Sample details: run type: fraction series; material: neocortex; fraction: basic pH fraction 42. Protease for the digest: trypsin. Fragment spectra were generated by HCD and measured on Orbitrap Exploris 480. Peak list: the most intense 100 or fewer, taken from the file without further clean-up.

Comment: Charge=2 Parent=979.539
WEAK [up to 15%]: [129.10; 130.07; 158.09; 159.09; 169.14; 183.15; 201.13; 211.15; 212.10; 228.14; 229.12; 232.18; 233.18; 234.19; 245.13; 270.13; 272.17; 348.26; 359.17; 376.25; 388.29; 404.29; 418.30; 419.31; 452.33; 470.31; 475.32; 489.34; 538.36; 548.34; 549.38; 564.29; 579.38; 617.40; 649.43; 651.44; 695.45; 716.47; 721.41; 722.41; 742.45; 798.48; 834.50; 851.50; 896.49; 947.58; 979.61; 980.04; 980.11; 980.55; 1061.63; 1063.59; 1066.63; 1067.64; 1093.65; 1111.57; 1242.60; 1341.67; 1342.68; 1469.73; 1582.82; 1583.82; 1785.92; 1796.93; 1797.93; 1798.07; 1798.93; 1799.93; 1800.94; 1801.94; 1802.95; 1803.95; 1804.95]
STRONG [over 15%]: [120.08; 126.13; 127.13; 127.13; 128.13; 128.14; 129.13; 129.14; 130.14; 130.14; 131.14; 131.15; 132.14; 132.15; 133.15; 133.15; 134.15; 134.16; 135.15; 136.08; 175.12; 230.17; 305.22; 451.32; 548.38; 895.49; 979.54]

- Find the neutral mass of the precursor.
  The calculation (m/z − 1.00728) × 2 returns 1957.063 Da.

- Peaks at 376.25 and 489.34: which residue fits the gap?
  For a gap of 113.09, the match is leucine or isoleucine (L/I), with residue mass 113.08.

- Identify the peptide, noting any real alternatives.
  [TMTpro]-ALQVMTDFAIQFNR, secure

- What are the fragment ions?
    175.12 y1
  564.29 y4
  895.49 y7
  1111.57 y9
  1242.60 y10
  1341.67 y11
  1469.73 y12
  1582.82 y13
  376.25 b1
  489.34 b2
  617.40 b3
  716.47 b4
  1063.59 b7
  158.09 y1-NH3
  348.26 a1
  979.54 prec^2
  120.08 imm F
  305.22 whole tag
  126.13 reporter ion
  127.13 reporter ion
  127.13 reporter ion
  128.13 reporter ion
  128.14 reporter ion
  129.13 reporter ion
  129.14 reporter ion
  130.14 reporter ion
  130.14 reporter ion
  131.14 reporter ion
  131.15 reporter ion
  132.14 reporter ion
  132.15 reporter ion
  133.15 reporter ion
  133.15 reporter ion
  134.15 reporter ion
  134.16 reporter ion
  135.15 reporter ion
  896.49 y7 13C
  980.04 prec^2 13C
  980.55 prec^2 13C2
  1342.68 y11 13C
  1583.82 y13 13C